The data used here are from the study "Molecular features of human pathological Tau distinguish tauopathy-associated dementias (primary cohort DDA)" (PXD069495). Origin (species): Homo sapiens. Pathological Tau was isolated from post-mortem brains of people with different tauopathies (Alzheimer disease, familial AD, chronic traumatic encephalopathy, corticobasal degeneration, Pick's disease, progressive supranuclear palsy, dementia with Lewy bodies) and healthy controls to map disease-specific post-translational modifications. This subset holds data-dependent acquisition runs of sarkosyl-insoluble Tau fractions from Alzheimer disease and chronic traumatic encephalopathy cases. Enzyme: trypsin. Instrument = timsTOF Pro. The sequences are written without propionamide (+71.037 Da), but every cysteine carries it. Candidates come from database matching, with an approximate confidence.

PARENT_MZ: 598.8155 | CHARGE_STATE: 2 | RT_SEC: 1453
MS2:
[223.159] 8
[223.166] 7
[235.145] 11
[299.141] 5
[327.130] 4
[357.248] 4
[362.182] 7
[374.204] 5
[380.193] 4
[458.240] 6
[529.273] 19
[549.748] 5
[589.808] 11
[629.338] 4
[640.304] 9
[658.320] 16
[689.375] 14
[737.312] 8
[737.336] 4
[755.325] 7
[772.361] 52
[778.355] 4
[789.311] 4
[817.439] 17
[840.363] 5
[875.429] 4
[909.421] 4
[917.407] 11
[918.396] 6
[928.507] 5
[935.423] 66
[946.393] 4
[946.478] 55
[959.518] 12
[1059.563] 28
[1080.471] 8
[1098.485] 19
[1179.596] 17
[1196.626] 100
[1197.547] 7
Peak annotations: b3-H2O at 362.182 | b3 at 380.193 | prec-H2O++ at 589.808 | y5 at 689.375 | y6 at 817.439 | b7 at 909.421 | y7 at 946.478 | y8 at 1059.563 | prec at 1196.626
Match: HLEQCVQLR (0.99)
Modified residues: only the fixed ones | Formula: C50H85N17O15S | Calculated mass: 1195.6132 Da | Mass error: +2.7 ppm | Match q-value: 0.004 | Species: Homo sapiens